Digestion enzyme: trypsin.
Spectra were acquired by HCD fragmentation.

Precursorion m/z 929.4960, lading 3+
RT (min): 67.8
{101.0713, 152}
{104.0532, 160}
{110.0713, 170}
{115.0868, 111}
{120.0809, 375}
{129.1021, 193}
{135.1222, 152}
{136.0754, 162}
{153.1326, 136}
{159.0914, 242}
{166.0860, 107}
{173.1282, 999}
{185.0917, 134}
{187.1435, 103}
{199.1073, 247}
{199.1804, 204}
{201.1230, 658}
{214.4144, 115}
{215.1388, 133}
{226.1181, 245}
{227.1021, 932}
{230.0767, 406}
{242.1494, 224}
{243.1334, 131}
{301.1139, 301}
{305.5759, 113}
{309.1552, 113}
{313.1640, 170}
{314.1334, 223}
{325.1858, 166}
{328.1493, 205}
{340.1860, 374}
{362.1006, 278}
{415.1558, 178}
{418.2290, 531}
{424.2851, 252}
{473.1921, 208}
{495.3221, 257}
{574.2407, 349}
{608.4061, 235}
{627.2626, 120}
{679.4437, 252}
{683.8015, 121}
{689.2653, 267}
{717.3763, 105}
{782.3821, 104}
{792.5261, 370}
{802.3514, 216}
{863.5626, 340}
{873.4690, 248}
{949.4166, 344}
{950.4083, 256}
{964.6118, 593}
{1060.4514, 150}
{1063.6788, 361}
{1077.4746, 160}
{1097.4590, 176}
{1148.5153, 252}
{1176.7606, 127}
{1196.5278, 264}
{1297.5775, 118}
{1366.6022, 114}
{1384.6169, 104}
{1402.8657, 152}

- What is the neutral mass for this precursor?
  First m/z − 1.00728, then × 3: 2785.466 Da.

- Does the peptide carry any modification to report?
  Yes. To be listed: a heavy SILAC label on K27.

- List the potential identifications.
  NDANPETHAFVTSPEIVTALAIAGTLK[+6.0201] (confidence 99%)

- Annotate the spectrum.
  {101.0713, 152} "?"
{104.0532, 160} "?"
{110.0713, 170} "imm H"
{115.0868, 111} "?"
{120.0809, 375} "imm F"
{129.1021, 193} "?"
{135.1222, 152} "y1-H2O"
{136.0754, 162} "?"
{153.1326, 136} "y1"
{159.0914, 242} "?"
{166.0860, 107} "?"
{173.1282, 999} "?"
{185.0917, 134} "?"
{187.1435, 103} "?"
{199.1073, 247} "?"
{199.1804, 204} "?"
{201.1230, 658} "?"
{214.4144, 115} "?"
{215.1388, 133} "?"
{226.1181, 245} "?"
{227.1021, 932} "?"
{230.0767, 406} "b2"
{242.1494, 224} "int(IAG)"
{243.1334, 131} "?"
{301.1139, 301} "b3"
{305.5759, 113} "?"
{309.1552, 113} "?"
{313.1640, 170} "?"
{314.1334, 223} "int(SPE)"
{325.1858, 166} "?"
{328.1493, 205} "int(PET)"
{340.1860, 374} "int(PEI)"
{362.1006, 278} "?"
{415.1558, 178} "b4"
{418.2290, 531} "?"
{424.2851, 252} "y4"
{473.1921, 208} "?"
{495.3221, 257} "y5"
{574.2407, 349} "?"
{608.4061, 235} "y6"
{627.2626, 120} "?"
{679.4437, 252} "y7"
{683.8015, 121} "b13-H2O++"
{689.2653, 267} "?"
{717.3763, 105} "?"
{782.3821, 104} "?"
{792.5261, 370} "y8"
{802.3514, 216} "?"
{863.5626, 340} "y9"
{873.4690, 248} "?"
{949.4166, 344} "?"
{950.4083, 256} "?"
{964.6118, 593} "y10"
{1060.4514, 150} "?"
{1063.6788, 361} "y11"
{1077.4746, 160} "?"
{1097.4590, 176} "b10"
{1148.5153, 252} "?"
{1176.7606, 127} "y12"
{1196.5278, 264} "b11"
{1297.5775, 118} "b12"
{1366.6022, 114} "b13-H2O"
{1384.6169, 104} "b13"
{1402.8657, 152} "y14"